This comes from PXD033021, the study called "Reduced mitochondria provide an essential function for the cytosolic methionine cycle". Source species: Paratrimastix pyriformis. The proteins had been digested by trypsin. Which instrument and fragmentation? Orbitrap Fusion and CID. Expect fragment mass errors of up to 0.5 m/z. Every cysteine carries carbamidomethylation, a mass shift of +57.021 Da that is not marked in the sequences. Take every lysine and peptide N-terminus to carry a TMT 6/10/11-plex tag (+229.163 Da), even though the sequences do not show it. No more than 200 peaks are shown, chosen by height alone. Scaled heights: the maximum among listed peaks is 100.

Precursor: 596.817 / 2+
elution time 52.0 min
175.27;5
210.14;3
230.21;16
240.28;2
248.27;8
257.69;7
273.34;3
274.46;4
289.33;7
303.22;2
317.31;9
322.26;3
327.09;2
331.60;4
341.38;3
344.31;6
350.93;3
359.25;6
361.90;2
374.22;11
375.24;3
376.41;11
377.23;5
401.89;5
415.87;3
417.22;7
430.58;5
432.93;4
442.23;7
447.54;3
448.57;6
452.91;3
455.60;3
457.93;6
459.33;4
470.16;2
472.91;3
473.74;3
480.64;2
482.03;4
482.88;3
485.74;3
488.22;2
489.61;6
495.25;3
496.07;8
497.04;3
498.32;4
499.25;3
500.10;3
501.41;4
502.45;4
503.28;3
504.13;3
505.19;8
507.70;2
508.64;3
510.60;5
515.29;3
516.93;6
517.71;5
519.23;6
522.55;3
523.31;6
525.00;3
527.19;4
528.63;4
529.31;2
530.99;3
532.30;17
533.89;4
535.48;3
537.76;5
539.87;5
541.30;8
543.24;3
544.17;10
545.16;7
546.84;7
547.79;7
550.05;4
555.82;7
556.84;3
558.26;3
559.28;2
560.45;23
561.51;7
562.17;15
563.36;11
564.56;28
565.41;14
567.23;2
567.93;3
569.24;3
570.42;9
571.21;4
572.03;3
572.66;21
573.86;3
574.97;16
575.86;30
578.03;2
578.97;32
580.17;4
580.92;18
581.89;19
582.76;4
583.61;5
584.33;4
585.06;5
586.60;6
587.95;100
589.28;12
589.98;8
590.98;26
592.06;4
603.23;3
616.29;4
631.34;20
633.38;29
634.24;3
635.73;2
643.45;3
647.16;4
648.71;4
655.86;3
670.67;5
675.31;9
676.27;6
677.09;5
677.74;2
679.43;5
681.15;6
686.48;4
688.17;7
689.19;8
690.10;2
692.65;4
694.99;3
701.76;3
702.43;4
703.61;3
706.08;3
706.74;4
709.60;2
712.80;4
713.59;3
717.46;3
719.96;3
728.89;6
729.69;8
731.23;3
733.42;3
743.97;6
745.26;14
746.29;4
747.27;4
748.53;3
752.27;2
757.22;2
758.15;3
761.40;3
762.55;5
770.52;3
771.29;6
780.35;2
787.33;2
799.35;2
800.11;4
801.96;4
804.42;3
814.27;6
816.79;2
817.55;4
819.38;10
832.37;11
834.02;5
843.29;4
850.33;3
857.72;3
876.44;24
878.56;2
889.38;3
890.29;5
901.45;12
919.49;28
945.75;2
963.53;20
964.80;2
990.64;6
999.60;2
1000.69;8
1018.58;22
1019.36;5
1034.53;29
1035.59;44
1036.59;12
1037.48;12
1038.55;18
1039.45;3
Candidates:
1. SGWAGGSSVR: confident, 99%
Mods: only the fixed ones
Theoretical neutral mass: 1191.6199 Da
Matched intensity: 25%
Backbone bonds with an ion: 8 of 9
What each peak is:
ion	m/z
b1 or y7++	317.31
b2	374.22
b2 isotope	375.24
a3	532.30
b3	560.45
b3 isotope	561.51
y6	562.17
parent-H2O++	587.95
b4	631.34
y7	633.38
y7 isotope	634.24
b6	745.26
b6 isotope	746.29
y8	819.38
b7	832.37
y9	876.44
b8-H2O	901.45
b8	919.49
b9	1018.58